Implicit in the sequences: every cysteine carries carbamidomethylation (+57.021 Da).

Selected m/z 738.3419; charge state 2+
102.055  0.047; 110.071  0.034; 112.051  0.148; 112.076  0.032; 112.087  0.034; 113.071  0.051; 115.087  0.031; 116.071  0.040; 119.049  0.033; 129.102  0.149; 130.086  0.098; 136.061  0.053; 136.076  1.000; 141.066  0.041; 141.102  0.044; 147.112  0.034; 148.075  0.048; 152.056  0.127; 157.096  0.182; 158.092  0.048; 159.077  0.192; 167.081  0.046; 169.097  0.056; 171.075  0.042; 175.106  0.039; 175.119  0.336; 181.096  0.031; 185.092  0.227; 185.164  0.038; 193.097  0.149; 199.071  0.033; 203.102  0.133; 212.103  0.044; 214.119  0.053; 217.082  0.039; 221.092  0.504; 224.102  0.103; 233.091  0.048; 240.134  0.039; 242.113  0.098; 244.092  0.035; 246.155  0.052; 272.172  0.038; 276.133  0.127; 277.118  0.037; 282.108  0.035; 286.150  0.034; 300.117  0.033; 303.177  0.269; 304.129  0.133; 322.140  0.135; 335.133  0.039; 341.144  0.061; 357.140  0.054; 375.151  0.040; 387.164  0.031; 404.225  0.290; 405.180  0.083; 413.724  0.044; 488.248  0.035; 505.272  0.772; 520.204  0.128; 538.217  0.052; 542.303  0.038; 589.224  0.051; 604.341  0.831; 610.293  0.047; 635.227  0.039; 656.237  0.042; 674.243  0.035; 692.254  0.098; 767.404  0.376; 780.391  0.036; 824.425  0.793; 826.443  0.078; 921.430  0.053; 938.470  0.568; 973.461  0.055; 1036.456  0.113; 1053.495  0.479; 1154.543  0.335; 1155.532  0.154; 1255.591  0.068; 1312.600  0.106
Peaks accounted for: R-NH3 immonium (112.087), Y immonium (136.076), int GT-H2O (141.066), y1-NH3 (158.092), int GT (159.077), int TT-CO (175.106), y1 (175.119), int TT-H2O (185.092), a2 (193.097), int TD-H2O (199.071), int TT (203.102), int TD (217.082), b2 (221.092), y2 (246.155), y3-NH3 (286.150), y3 (303.177), b3-H2O (304.129), b3 (322.140), int NGY (335.133), int GTTD (375.151), y4 (404.225), b4-H2O (405.180), y5-NH3 (488.248), y5 (505.272), b5-H2O (520.204), b5 (538.217), y6 (604.341), b6-NH3 (635.227), b7-NH3 (692.254), y7 (767.404), y8 (824.425), y9 (938.470), y10 (1053.495), y11 (1154.543), y12 (1255.591), y13 (1312.600)
Assignment: YGTTDNGYVTTGAR
Match probability: 0.99
Molecular formula: C62H94N18O24; Matched intensity: 74%; Bond coverage: 13 of 13; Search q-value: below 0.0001

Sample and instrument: The enzyme used for digestion was trypsin. Acquisition was done on Q Exactive.